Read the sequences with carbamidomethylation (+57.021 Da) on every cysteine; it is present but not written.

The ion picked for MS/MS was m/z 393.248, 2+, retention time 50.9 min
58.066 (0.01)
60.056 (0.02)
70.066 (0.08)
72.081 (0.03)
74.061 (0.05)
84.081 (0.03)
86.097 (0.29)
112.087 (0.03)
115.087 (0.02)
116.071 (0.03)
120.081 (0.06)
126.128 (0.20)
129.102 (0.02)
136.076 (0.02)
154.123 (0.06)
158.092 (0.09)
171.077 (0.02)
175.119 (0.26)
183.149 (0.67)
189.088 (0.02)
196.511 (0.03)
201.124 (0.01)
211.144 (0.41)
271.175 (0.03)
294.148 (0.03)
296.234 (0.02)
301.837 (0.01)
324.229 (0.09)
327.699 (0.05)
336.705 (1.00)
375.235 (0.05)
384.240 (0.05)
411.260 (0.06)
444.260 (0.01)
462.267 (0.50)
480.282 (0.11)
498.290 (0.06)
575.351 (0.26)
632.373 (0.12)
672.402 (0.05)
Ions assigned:
175.119	y1
375.235	y3
462.267	y4
575.351	y5
672.402	y6
336.705	y6++
211.144	b2
324.229	b3
411.260	b4
158.092	y1-NH3
444.260	y4-H2O
327.699	y6-H2O++
183.149	a2
296.234	a3
384.240	parent-H2O++
201.124	int(LS)
498.290	int(PLSIS)
70.066	immonium P
86.097	immonium L/I
112.087	immonium R-NH3
Best match: LPLSISR (prob. 95%)
Modifications: none
Theoretical neutral mass: 784.4807 Da
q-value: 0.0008
From protein: Oxidase ustYa (SMACR_02730, A0A8S9A2E1)
Position in protein: 140-146
Taxon: Sordaria macrospora
Order taken from the database: I5-S6

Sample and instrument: The origin of the sample is Sordaria macrospora. Experimental condition: strain: R19027 (wild type); genotype: wild type; genome: PRJNA391581; material: mycelium; time: 7 days; medium: BMM liquid medium; method: trypsin digestion, pH 8. Proteins were cut into peptides with trypsin.